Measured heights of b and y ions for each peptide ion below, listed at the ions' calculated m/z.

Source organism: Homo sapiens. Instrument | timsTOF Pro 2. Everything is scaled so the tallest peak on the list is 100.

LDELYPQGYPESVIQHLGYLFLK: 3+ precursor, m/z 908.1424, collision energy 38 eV
229.118;55 "b2+"
358.161;67 "b3+"
471.245;100 "b4+"
559.821;12 "y9++"
634.308;31 "b5+"
740.434;34 "y6+"
822.461;49 "y14++"
853.518;49 "y7+"
859.420;57 "b7+"
916.441;28 "b8+"
932.504;47 "y16++"
1045.059;63 "y18++"
1118.636;22 "y9+"
1126.591;52 "y19++"

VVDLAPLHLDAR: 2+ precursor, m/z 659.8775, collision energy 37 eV
246.156;16 "y2+"
314.171;76 "b3+"
427.255;21 "b4+"
474.267;23 "y4+"
611.326;31 "y5+"
724.410;28 "y6+"
821.463;100 "y7+"
845.488;26 "b8+"
892.500;26 "y8+"
958.572;22 "b9+"
1005.584;27 "y9+"
1073.599;14 "b10+"
1120.611;37 "y10+"
1219.679;12 "y11+"

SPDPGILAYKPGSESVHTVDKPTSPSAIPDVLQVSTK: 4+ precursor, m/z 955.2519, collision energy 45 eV
300.119;68 "b3+"
493.779;74 "y9++"
675.404;37 "y6+"
680.361;41 "b7+"
751.398;12 "b8+"
774.472;59 "y7+"
942.010;43 "y18++"
968.494;44 "b19++"
986.552;100 "y9+"
1026.008;42 "b20++"
1042.557;22 "b10+"
1099.636;25 "y10+"
1110.597;50 "y21++"
1170.673;29 "y11+"
1360.182;40 "b27++"

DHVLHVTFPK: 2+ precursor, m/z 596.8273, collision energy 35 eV
244.166;77 "y2+"
352.162;100 "b3+"
465.246;74 "b4+"
492.282;58 "y4+"
591.350;34 "y5+"
602.305;80 "b5+"
701.373;99 "b6+"
728.409;26 "y6+"
841.493;41 "y7+"
940.561;56 "y8+"
949.489;34 "b8+"

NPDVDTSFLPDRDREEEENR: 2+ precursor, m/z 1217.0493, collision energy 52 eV
547.247;78 "y4+"
805.332;100 "y6+"
961.433;70 "y7+"
1076.460;41 "y8+"
1086.510;72 "b10+"
1232.561;85 "y9+"
1472.665;42 "b13+"

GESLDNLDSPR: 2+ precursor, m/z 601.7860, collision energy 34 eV
272.172;39 "y2+"
274.103;41 "b3+"
359.204;62 "y3+"
474.231;100 "y4+"
502.214;72 "b5+"
587.315;43 "y5+"
616.257;20 "b6+"
701.358;100 "y6+"
729.341;19 "b7+"
816.385;90 "y7+"
929.469;11 "y8+"
1016.501;42 "y9+"

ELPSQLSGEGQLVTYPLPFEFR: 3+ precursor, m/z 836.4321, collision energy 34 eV
453.248;100 "y7++"
534.779;71 "y8++"
555.277;55 "b5+"
585.303;20 "y9++"
668.361;40 "b6+"
695.351;23 "y5+"
905.488;40 "y7+"
920.467;45 "y16++"
941.457;59 "b9+"
977.009;6 "y17++"
1068.551;55 "y8+"
1126.537;45 "b11+"
1169.599;56 "y9+"
1239.622;40 "b12+"
1268.667;40 "y10+"
1338.690;28 "b13+"